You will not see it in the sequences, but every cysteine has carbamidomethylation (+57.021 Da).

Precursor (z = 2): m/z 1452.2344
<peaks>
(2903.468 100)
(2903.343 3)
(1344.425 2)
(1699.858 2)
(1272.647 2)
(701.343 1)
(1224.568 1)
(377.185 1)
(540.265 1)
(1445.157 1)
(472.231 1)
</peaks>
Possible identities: {"ELTAGTQSIEGLGDITIMGLYTVYETK": "60%"}
Peaks accounted for: 472.231 is b5, 540.265 is y4, 701.343 is b7, 1699.858 is b17, 2903.468 is parent

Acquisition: The sample analysed here came from Flavobacterium johnsoniae. Recorded for this sample: medium: CYE medium. Digestion protease: trypsin. The peptides were measured on timsTOF Pro.